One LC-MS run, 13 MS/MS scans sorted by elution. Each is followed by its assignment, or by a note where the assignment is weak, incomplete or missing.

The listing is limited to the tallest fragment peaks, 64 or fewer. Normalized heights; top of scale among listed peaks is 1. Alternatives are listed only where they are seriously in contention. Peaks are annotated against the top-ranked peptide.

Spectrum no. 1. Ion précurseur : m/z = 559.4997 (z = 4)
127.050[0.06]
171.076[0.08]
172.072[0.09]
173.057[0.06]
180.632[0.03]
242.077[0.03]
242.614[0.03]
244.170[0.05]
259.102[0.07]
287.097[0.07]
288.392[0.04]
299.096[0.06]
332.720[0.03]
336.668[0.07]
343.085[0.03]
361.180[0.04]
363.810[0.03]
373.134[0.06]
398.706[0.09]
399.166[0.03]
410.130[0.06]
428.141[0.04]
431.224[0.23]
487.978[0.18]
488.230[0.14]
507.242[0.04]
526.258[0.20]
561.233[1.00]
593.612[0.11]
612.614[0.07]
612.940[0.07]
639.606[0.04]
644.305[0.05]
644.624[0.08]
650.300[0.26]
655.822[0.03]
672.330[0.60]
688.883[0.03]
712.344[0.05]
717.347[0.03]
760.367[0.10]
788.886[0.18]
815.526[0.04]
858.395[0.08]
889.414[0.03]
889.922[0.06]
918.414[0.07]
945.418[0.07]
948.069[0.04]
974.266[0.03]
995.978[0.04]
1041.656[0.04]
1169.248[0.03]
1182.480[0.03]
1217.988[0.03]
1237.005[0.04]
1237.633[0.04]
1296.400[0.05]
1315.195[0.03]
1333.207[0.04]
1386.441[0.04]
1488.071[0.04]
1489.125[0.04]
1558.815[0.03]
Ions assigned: 361.180 is y3 +GER | 398.706 is y7 2+ | 760.367 is y14 2+ | 507.242 is y14 3+ | 788.886 is y15 2+ +G | 526.258 is y15 3+ | 889.922 is y17 2+ +SD | 593.612 is y17 3+ | 918.414 is y18 2+ +G | 612.614 is y18 3+ | 650.300 is y19 3+ +P[Oxidation] | 487.978 is y19 4+ | 173.057 is b2 +DG | 287.097 is b3 +N | 644.624 is b20 3+ | 561.233 is b12-H2O 2+ | 259.102 is a3 | 171.076 is P[Oxidation]G internal | 172.072 is GN internal | 373.134 is P[Oxidation]GSD internal | 488.230 is y19 4+ isotope
Peptide: DGNP[Oxidation]GSDGPP[Oxidation]GRDGQP[Oxidation]GHKGER 0.35

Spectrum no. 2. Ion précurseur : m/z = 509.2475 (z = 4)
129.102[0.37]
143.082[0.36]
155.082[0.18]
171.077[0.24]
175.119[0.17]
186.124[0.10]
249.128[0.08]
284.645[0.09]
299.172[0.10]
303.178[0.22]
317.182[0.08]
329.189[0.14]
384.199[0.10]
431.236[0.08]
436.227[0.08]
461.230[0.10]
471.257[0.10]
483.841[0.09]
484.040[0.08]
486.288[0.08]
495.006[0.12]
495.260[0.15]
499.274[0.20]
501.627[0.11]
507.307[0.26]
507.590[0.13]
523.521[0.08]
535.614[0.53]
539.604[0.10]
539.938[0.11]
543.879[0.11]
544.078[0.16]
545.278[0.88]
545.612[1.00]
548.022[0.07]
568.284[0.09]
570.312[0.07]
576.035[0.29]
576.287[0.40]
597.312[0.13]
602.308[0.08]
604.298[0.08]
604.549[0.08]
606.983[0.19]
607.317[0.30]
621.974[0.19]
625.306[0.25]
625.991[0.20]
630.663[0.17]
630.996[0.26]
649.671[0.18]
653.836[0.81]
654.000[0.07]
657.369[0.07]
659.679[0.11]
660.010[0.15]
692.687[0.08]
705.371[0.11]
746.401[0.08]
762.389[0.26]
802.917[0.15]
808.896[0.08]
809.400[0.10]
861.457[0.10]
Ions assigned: 175.119 is y1 +R | 303.178 is y3 +GA | 657.369 is y7 | 329.189 is y7 2+ | 597.312 is y12 2+ | 653.836 is y13 2+ +P[Oxidation] | 436.227 is y13 3+ | 746.401 is y15 2+ +GK | 802.917 is y16 2+ +P[Oxidation] | 535.614 is y16 3+ | 621.974 is y19 3+ +SGD | 171.077 is b2 +GP[Oxidation] | 143.082 is a2 | 299.172 is P[Oxidation]GK internal
Peptide: GP[Oxidation]SGDP[Oxidation]GKP[Oxidation]GERGHP[Oxidation]GLAGAR 0.35

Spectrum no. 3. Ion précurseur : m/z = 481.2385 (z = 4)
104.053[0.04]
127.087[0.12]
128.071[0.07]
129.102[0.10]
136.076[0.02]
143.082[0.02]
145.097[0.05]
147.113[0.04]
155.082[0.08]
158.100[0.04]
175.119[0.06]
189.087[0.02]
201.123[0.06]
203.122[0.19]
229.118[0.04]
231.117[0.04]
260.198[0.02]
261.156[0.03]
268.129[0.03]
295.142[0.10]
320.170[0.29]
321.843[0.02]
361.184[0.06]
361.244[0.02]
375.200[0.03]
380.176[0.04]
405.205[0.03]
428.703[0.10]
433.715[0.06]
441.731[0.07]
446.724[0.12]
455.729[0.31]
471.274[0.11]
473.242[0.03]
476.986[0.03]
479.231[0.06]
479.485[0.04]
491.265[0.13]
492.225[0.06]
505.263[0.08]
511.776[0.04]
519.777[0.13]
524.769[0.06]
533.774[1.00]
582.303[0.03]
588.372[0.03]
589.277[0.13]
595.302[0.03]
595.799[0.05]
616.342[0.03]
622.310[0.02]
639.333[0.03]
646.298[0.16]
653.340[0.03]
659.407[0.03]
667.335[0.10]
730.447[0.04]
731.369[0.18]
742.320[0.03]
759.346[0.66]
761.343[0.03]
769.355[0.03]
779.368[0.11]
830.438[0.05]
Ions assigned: 175.119 is y1 +R | 361.184 is y3 +GE | 492.225 is y4 +M | 589.277 is y5 +P | 295.142 is y5 2+ | 646.298 is y6 +G | 759.346 is y7 +P[Oxidation] | 380.176 is y7 2+ | 428.703 is y8 2+ +P | 639.333 is b6 | 320.170 is b6 2+ | 405.205 is b8 2+ +P[Oxidation]G | 455.729 is b9 2+ +T | 505.263 is b10 2+ +V | 533.774 is b11 2+ +G | 582.303 is b12 2+ +P | 667.335 is b14 2+ +P[Oxidation]G | 742.320 is y7-NH3 | 622.310 is b6-NH3 | 446.724 is b9-H2O 2+ | 524.769 is b11-H2O 2+ | 476.986 is p-NH3 4+ | 127.087 is GP-CO internal | 155.082 is GP internal | 201.123 is TV internal | 268.129 is GPP[Oxidation] internal | 104.053 is imm. M
Peptide: RGPRGDP[Oxidation]GTVGPP[Oxidation]GPMGER 0.75

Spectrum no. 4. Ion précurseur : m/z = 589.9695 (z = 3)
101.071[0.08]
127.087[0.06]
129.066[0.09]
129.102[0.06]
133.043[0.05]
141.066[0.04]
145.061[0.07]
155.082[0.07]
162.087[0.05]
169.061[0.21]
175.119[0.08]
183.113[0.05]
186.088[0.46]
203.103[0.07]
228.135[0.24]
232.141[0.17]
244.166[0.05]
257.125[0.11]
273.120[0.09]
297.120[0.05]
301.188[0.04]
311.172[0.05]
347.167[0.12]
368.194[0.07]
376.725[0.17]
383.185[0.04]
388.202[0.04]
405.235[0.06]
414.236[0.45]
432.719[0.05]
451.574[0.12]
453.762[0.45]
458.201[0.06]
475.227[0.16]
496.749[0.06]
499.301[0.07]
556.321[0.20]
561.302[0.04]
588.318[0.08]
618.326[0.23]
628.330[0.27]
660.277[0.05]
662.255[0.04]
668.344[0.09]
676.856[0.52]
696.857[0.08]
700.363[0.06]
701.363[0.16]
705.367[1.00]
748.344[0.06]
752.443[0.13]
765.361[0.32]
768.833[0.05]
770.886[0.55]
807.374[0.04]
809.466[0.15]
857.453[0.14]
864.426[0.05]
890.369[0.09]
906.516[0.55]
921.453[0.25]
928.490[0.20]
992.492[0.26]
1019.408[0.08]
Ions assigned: 175.119 is y1 +R | 628.330 is y13 2+ | 676.856 is y14 2+ +P | 705.367 is y15 2+ +G | 770.886 is y16 2+ +M | 129.066 is b2 +AG | 228.135 is b3 +V | 668.344 is y14-NH3 2+ | 696.857 is y15-NH3 2+ | 101.071 is a2
Peptide: AGVMGPP[Oxidation]GNRGSTGPAGIR 0.30

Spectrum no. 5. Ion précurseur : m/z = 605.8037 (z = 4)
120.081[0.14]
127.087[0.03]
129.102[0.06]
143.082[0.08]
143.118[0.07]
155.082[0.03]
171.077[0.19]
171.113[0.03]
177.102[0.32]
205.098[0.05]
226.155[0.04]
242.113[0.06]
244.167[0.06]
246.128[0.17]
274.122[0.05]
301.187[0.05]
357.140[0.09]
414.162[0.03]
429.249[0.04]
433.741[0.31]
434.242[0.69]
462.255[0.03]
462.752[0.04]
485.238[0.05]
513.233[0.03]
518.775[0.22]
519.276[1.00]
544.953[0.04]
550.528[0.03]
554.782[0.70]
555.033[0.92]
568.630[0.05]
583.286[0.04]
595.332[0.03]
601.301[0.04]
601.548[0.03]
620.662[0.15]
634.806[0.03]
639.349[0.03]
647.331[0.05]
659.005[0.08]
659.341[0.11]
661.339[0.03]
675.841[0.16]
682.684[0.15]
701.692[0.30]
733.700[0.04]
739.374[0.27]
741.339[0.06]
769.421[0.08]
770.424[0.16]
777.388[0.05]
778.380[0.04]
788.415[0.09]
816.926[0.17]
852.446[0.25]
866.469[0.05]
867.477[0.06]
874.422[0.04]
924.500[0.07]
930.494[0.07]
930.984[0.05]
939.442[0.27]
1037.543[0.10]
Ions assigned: 244.167 is y2 +PK | 301.187 is y3 +G | 639.349 is y7 | 462.255 is y10 2+ +RGA | 647.331 is y14 2+ | 675.841 is y15 2+ +G | 788.415 is y17 2+ +PK | 816.926 is y18 2+ +G | 544.953 is y18 3+ | 852.446 is y19 2+ +A | 568.630 is y19 3+ | 930.494 is y21 2+ +GV | 620.662 is y21 3+ | 659.005 is y22 3+ +D | 682.684 is y23 3+ +A | 701.692 is y24 3+ +G | 739.374 is y25 3+ +P[Oxidation] | 554.782 is y25 4+ | 205.098 is b2 +GF | 129.102 is y1-H2O | 226.155 is y2-H2O | 939.442 is b21-NH3 2+ | 177.102 is a2 | 601.301 is p-H2O 4+ | 601.548 is p-NH3 4+ | 242.113 is P[Oxidation]GA internal | 357.140 is P[Oxidation]GAD internal | 414.162 is P[Oxidation]GADG internal | 513.233 is P[Oxidation]GADGV internal | 120.081 is imm. F | 555.033 is y25 4+ isotope | 659.341 is y22 3+ isotope
Peptide: GFP[Oxidation]GADGVAGPKGPSGERGAP[Oxidation]GPAGPK 0.65

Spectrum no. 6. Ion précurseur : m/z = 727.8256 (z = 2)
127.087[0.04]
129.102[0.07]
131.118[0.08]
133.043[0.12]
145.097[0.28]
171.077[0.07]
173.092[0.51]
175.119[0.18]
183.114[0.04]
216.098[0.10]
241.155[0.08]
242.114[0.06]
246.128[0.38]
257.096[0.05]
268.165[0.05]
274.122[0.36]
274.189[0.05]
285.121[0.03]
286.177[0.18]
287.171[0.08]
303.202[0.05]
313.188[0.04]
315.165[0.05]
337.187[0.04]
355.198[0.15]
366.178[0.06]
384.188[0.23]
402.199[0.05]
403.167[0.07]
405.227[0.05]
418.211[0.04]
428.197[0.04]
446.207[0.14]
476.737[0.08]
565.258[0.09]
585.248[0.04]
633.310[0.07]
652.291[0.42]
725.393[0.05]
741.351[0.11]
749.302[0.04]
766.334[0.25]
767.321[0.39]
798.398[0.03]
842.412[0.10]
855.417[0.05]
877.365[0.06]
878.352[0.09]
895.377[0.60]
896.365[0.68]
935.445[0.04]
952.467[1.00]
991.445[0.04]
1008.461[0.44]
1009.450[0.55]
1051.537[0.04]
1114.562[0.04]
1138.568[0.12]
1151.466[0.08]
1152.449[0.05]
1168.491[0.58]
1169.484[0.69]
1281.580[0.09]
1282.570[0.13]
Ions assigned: 175.119 is y1 +R | 274.189 is y2 +V | 405.227 is y3 +M | 565.258 is y4 +C[Carbamidomethyl] | 652.291 is y5 +S | 767.321 is y6 +N[Deamidated] | 896.365 is y7 +E | 1009.450 is y8 +I | 1169.484 is y9 +C[Carbamidomethyl] | 585.248 is y9 2+ | 1282.570 is y10 +I | 173.092 is b2 +TA | 286.177 is b3 +I | 446.207 is b4 +C[Carbamidomethyl] | 749.302 is y6-H2O | 878.352 is y7-H2O | 991.445 is y8-H2O | 1151.466 is y9-H2O | 1152.449 is y9-NH3 | 268.165 is b3-H2O | 428.197 is b4-H2O | 145.097 is a2 | 418.211 is a4 | 246.128 is IC[Carbamidomethyl]-CO internal | 274.122 is IC[Carbamidomethyl] internal | 403.167 is C[Carbamidomethyl]IE internal | 133.043 is imm. C(cam)
Peptide: TAIC[Carbamidomethyl]IEN[Deamidated]SC[Carbamidomethyl]MVR 0.90

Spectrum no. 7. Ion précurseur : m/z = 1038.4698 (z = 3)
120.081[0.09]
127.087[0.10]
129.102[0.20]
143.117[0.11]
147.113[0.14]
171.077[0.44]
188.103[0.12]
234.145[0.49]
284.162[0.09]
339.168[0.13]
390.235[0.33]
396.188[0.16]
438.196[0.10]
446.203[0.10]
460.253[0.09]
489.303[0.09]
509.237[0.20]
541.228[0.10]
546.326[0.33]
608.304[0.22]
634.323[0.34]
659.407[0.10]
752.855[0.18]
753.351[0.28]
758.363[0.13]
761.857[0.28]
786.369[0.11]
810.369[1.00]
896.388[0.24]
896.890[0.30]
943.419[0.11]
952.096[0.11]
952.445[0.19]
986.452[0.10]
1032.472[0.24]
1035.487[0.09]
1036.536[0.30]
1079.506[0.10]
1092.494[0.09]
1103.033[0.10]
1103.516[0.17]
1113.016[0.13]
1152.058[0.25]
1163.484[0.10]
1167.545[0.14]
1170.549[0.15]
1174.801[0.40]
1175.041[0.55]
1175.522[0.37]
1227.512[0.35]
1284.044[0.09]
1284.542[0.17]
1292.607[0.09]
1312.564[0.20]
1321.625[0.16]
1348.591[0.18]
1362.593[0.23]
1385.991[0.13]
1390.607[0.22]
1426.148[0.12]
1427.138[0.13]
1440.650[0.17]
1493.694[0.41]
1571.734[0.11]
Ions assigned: 147.113 is y1 +K | 234.145 is y2 +S | 390.235 is y4 +GV | 489.303 is y5 +V | 546.326 is y6 +G | 659.407 is y7 +I | 1493.694 is y15 | 1152.058 is y22 2+ | 1079.506 is b9 | 752.855 is b13 2+ | 810.369 is b14 2+ +N[Deamidated] | 896.388 is b16 2+ +GD | 1227.512 is b22 2+ | 1284.044 is b23 2+ +I | 1312.564 is b24 2+ +G | 1390.607 is b26 2+ +VG | 129.102 is y1-H2O | 1032.472 is p-NH3 3+ | 753.351 is b13 2+ isotope | 896.890 is b16 2+ isotope | 1284.542 is b23 2+ isotope
Peptide: SGNC[Carbamidomethyl]YLDIRPRGDN[Deamidated]GDTAC[Carbamidomethyl]SNEIGVGVSK as its M+1 isotope 0.90

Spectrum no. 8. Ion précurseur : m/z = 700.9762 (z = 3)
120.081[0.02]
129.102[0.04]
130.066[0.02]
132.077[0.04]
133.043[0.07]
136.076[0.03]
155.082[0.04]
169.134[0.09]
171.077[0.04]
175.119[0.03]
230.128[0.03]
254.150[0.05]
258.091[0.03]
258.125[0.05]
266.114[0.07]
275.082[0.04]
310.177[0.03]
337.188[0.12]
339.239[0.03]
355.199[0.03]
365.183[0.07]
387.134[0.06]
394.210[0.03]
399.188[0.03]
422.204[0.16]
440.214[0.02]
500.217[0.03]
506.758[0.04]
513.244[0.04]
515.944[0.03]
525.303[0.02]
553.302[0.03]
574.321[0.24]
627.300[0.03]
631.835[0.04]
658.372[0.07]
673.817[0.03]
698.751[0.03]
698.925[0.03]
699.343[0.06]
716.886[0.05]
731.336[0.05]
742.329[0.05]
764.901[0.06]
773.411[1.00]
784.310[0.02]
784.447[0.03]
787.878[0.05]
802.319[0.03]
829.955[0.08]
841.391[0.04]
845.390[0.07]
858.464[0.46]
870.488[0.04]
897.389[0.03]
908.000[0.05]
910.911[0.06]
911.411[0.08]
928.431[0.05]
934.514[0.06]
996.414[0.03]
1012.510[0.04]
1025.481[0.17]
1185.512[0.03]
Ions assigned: 310.177 is y2 +YK | 627.300 is y5 +TSE | 742.329 is y6 +N[Deamidated] | 841.391 is y7 +V | 928.431 is y8 +S | 1025.481 is y9 +P | 1185.512 is y10 +C[Carbamidomethyl] | 258.125 is b2 +AW | 513.244 is b5 +GTP | 802.319 is b7 +C[Carbamidomethyl]E | 129.102 is y1-H2O | 784.310 is b7-H2O | 897.389 is b8-H2O | 230.128 is a2 | 133.043 is imm. C(cam) | 136.076 is imm. Y
Peptide: AWGTPC[Carbamidomethyl]ELC[Carbamidomethyl]PSVN[Deamidated]TSEYK as its M+1 isotope 0.55

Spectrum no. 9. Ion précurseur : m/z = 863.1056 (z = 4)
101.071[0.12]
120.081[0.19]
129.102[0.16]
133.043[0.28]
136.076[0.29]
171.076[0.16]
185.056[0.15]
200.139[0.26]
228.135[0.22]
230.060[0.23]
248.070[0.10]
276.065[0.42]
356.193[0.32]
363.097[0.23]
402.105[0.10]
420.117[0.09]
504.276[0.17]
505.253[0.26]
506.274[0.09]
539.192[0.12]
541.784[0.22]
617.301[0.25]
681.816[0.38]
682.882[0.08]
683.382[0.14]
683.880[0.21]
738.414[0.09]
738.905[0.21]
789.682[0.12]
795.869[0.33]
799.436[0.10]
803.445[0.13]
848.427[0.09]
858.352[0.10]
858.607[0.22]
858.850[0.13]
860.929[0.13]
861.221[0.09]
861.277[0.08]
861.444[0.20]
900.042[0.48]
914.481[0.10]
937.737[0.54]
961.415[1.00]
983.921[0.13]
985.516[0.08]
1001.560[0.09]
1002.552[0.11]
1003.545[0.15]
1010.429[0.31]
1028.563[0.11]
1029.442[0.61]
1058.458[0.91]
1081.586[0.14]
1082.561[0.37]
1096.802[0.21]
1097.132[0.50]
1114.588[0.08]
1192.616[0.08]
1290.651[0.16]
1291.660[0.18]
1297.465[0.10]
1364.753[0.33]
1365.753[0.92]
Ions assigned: 505.253 is y4 | 617.301 is y10 2+ | 681.816 is y11 2+ +E | 795.869 is y13 2+ +ID | 983.921 is y16 2+ +C[Carbamidomethyl]TD | 789.682 is y19 3+ +ERN[Deamidated] | 900.042 is y22 3+ +DSE | 937.737 is y23 3+ +L | 961.415 is y24 3+ +A | 1010.429 is y25 3+ +F | 1029.442 is y26 3+ +G | 1058.458 is y27 3+ +S | 1096.802 is y28 3+ +D | 276.065 is b2 +C[Carbamidomethyl]D | 363.097 is b3 +S | 420.117 is b4 +G | 402.105 is b4-H2O | 133.043 is a1 | 248.070 is a2 | 858.352 is p-H2O 4+ | 858.607 is p-NH3 4+ | 120.081 is imm. F | 1097.132 is y28 3+ isotope
Peptide: C[Carbamidomethyl]DSGFALDSEERN[Deamidated]C[Carbamidomethyl]TDIDEC[Carbamidomethyl]RISPDLC[Carbamidomethyl]GR as its M+1 isotope 0.75; else C[Carbamidomethyl]DSGFALDSEERNC[Carbamidomethyl]TDIDEC[Carbamidomethyl]RISPDLC[Carbamidomethyl]GR as its M+2 isotope 0.15
A deamidated peptide is hard to tell from a heavier isotope of the unmodified one.

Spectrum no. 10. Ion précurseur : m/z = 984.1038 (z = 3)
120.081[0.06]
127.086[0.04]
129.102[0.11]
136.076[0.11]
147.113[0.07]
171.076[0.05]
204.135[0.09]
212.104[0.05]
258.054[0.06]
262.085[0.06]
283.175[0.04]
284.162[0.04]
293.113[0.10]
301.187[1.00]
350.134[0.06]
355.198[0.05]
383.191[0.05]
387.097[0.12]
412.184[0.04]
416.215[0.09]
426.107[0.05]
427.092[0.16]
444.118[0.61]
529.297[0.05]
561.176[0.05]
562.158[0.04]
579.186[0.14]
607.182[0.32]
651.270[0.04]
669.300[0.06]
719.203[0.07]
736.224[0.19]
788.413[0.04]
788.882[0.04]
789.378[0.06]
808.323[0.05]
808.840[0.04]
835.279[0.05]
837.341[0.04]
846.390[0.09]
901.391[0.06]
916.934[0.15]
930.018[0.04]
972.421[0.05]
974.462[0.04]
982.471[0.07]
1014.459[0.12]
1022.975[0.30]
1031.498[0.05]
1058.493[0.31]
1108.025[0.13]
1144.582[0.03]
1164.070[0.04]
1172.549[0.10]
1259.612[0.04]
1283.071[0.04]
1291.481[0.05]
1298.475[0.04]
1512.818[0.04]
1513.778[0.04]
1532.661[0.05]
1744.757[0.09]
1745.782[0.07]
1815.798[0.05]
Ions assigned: 147.113 is y1 +K | 204.135 is y2 +G | 301.187 is y3 +P | 416.215 is y4 +D | 529.297 is y5 +L | 916.934 is y16 2+ | 1022.975 is y18 2+ +PD | 1058.493 is y19 2+ +A | 1108.025 is y20 2+ +V | 1172.549 is y21 2+ +E | 258.054 is b2 +C[Carbamidomethyl]N[Ammonia-loss] | 387.097 is b3 +E | 444.118 is b4 +G | 607.182 is b5 +Y | 736.224 is b6 +E | 129.102 is y1-H2O | 283.175 is y3-H2O | 284.162 is y3-NH3 | 1014.459 is y9-NH3 | 426.107 is b4-H2O | 427.092 is b4-NH3 | 719.203 is b6-NH3 | 837.341 is b15-H2O 2+ | 579.186 is a5 | 262.085 is TC[Carbamidomethyl] internal | 293.113 is YE internal | 350.134 is EGY internal | 383.191 is VAPD internal | 136.076 is imm. Y
Peptide: C[Carbamidomethyl]N[Ammonia-loss]EGYEVAPDGRTC[Carbamidomethyl]VDINEC[Carbamidomethyl]VLDPGK 0.40

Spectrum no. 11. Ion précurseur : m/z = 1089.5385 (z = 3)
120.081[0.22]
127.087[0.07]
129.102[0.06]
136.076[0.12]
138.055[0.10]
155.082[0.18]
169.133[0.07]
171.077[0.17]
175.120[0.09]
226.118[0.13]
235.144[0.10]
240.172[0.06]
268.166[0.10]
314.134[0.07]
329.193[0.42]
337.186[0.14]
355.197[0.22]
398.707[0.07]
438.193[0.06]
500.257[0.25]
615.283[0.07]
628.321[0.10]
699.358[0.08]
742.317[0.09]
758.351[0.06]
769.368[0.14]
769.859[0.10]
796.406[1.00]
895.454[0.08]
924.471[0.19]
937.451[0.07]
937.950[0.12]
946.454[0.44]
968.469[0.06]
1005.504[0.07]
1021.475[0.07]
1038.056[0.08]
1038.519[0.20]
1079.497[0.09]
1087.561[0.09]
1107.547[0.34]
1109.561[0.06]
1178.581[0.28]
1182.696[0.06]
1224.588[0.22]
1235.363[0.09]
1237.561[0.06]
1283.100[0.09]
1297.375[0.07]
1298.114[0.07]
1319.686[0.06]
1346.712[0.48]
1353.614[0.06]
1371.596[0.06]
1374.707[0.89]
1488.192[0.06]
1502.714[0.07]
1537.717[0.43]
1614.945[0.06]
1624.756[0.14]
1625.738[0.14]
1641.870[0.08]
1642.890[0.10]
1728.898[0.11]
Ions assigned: 175.120 is y1 +R | 329.193 is y3 +PG | 500.257 is y5 +GN | 628.321 is y6 +Q | 699.358 is y7 +A | 796.406 is y8 +P | 398.707 is y8 2+ | 924.471 is y9 +Q | 1038.519 is y10 +N | 1224.588 is y11 +W | 1353.614 is y12 +E | 1537.717 is y14 +PS | 769.368 is y14 2+ | 1624.756 is y15 +S | 946.454 is y18 2+ +PGL | 895.454 is b7 | 1107.547 is b9 +PD | 1178.581 is b10 +A | 1374.707 is b12 +PV | 1641.870 is b15 +PGL | 1728.898 is b16 +S | 1021.475 is y10-NH3 | 937.451 is y18-H2O 2+ | 937.950 is y18-NH3 2+ | 235.144 is a2 | 1346.712 is a12 | 127.087 is PG-CO internal | 155.082 is PG internal | 226.118 is QP internal | 268.166 is APV internal | 314.134 is PSE internal | 355.197 is PGLS internal | 742.317 is PSEWNQ internal | 120.081 is imm. F | 136.076 is imm. Y
Peptide: VYSLFREPDAPVPGLSPSEWNQPAQGNPGR as its M+1 isotope 0.90

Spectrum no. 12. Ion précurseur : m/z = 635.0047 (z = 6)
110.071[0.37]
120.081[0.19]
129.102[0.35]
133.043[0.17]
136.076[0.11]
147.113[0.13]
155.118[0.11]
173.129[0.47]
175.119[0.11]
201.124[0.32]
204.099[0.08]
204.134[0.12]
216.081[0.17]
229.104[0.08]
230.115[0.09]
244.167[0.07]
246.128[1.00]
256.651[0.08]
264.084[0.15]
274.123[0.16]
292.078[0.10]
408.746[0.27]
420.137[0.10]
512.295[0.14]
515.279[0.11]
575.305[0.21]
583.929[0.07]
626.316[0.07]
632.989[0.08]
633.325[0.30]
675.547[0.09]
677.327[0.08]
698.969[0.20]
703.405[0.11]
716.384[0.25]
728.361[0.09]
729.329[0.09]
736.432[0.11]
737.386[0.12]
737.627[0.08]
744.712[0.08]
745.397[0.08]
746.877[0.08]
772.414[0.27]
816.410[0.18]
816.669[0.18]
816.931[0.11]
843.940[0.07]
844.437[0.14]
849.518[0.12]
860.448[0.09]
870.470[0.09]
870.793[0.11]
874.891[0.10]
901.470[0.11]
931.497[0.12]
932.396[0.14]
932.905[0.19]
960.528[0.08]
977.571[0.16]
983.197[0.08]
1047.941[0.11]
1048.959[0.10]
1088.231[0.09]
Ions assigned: 147.113 is y1 +K | 204.134 is y2 +G | 575.305 is y5 +EEI | 703.405 is y6 +K | 408.746 is y7 2+ +L | 772.414 is y14 2+ | 515.279 is y14 3+ | 201.124 is b2 +LS | 129.102 is y1-H2O | 173.129 is a2 | 110.071 is imm. H
Peptide: LSLTQSDISHIGSMRVEGIVHPTTAEIDLKEEIGK as its M+1 isotope 0.85; else LSLTQ[Deamidated]SDISHIGSMRVEGIVHPTTAEIDLKEEIGK 0.05
A deamidated peptide is hard to tell from a heavier isotope of the unmodified one.

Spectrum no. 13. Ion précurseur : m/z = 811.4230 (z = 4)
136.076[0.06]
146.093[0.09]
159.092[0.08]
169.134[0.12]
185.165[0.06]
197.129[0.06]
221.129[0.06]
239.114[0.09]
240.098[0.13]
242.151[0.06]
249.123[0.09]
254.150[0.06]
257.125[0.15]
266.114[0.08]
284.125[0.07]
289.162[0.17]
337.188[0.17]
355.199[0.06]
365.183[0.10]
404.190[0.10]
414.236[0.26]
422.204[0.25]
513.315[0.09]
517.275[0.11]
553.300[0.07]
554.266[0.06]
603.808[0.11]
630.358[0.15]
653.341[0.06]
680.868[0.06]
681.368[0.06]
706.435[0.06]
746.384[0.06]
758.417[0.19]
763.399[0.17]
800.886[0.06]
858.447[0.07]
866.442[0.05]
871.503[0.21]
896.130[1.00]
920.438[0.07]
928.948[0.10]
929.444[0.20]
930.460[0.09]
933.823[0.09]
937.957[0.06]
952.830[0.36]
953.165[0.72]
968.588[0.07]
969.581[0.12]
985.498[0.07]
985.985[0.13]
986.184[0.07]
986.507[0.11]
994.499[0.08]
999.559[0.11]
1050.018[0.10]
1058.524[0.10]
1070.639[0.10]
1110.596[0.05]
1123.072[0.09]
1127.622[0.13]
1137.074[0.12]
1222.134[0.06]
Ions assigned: 289.162 is y2 +NR | 404.190 is y3 +D | 517.275 is y4 +L | 630.358 is y5 +L | 758.417 is y6 +Q | 871.503 is y7 +L | 999.559 is y8 +Q | 1127.622 is y9 +Q | 257.125 is b2 +QQ | 937.957 is b18 2+ | 994.499 is b19 2+ +I | 1058.524 is b20 2+ +Q | 985.498 is b27 3+ | 1110.596 is y9-NH3 | 239.114 is b2-H2O | 240.098 is b2-NH3 | 928.948 is b18-H2O 2+ | 929.444 is b18-NH3 2+ | 985.985 is b19-NH3 2+ | 1050.018 is b20-NH3 2+ | 284.125 is PAD internal
Peptide: QQPADAAARP[Oxidation]GVHETLSEIQQQLQLLDNR 0.35

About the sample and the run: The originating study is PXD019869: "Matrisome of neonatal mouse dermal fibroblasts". In terms of species, the sample is from Mus musculus. Fibroblast-derived ECM decellularized (Triton X-100, ammonium hydroxide), solubilized in 8 M urea/DTT, deglycosylated, Lys-C/trypsin digested; nanoLC C18 120-min gradient, Orbitrap Velos Pro, data-dependent top-10 HCD. Conditions of this sample: material: extracellular matrix deposited by neonatal dermal fibroblasts; genotype: Spag17 heterozygous; extract: decellularized matrix, urea solubilized, deglycosylated, Lys-C/trypsin digest. The protease used was trypsin. Measurements were performed with LTQ Orbitrap Velos as the instrument.